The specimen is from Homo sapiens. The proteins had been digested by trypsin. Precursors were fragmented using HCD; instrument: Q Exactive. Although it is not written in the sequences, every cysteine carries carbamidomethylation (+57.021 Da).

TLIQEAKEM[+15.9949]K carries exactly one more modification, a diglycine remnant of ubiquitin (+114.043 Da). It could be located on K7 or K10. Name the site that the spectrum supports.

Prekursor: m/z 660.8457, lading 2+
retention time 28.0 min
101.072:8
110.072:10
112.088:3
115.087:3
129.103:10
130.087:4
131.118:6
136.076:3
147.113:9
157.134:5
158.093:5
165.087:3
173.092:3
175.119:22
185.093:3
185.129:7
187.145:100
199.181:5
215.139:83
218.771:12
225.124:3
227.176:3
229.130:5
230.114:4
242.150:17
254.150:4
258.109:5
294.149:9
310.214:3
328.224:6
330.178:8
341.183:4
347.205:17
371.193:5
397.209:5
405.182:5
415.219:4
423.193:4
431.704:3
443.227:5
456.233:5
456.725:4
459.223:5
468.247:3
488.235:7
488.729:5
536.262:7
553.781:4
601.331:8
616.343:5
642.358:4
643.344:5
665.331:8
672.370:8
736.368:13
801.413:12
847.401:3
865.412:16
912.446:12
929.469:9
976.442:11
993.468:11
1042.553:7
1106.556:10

Fits K7, not K10: y1 at 147.113, y2 at 294.149 and y3 at 423.193. Site assignment: K7 (TLIQEAK[+114.0429]EM[+15.9949]K).

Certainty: 99%
Annotation:
187.145,a2
215.139,b2
242.150,int(IQ)
865.412,y6
736.368,y5
801.413,y6-CH4SO
993.468,y7
976.442,y7-NH3
1106.556,y8
129.103,y1-H2O
929.469,y7-CH4SO
147.113,y1
294.149,y2
672.370,y5-CH4SO
101.072,Q immonium
601.331,y4-CH4SO
665.331,y4
488.235,y7-H2O++
1042.553,y8-CH4SO
328.224,b3
405.182,y3-H2O
258.109,int(QE)
371.193,int(IQE)
488.729,y7-NH3++
199.181,int(LI-CO)
443.227,int(EAK[+114.0429])
423.193,y3
553.781,y8++
230.114,int(QE-CO)
130.087,y1-NH3
847.401,y6-H2O
227.176,int(LI)
310.214,b3-H2O